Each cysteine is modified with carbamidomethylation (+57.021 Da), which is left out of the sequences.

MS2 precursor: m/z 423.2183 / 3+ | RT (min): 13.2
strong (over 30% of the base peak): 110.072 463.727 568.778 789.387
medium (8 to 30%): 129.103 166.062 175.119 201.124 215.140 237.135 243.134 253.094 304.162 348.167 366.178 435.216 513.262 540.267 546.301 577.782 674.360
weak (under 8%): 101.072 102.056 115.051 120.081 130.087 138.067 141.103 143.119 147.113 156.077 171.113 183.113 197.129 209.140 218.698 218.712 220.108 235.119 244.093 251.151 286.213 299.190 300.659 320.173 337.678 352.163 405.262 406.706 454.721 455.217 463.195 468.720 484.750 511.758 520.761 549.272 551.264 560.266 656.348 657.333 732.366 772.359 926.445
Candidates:
1) IEVHDQK(gg)ER	near certain, 99%
Modifications: a diglycine remnant of ubiquitin on K7
Formula: C52H86N18O19
Error: +1.1 ppm
Cleavages seen: 8 of 8
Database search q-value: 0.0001
Taxon: Homo sapiens
Neutral mass: 1266.633 Da
Order not fixed by the main ion series: none
Matched peaks: 101.072: imm Q, 102.056: imm E, 110.072: imm H, 175.119: y(1), 209.140: VH-CO internal, 215.140: a(2), 237.135: VH internal, 243.134: b(2), 244.093: DQ internal, 253.094: HD internal, 304.162: y(2), 348.167: EVH-H2O internal, 352.163: VHD internal, 366.178: EVH internal, 454.721: y(6)-H2O++, 455.217: y(6)-NH3++, 463.727: y(6)++, 513.262: y(7)++, 546.301: y(3), 568.778: y(8)-H2O++, 577.782: y(8)++, 656.348: y(4)-H2O, 657.333: y(4)-NH3, 674.360: y(4), 772.359: y(5)-NH3, 789.387: y(5), 926.445: y(6)

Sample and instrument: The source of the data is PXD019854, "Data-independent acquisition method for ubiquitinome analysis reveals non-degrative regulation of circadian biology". Sample organism: Homo sapiens. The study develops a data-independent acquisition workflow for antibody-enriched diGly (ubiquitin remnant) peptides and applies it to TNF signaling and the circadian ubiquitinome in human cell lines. The sample: strain: U2OS; material: cells; treatment: MG132 (proteasome inhibitor); dose: 10 µM; time: 4 h; medium: DMEM with 10% fetal bovine serum; extract: diGly (K-ε-GG) antibody enrichment; fraction: pool P1. Proteolysis: trypsin. Run on Q Exactive, fragmented with HCD.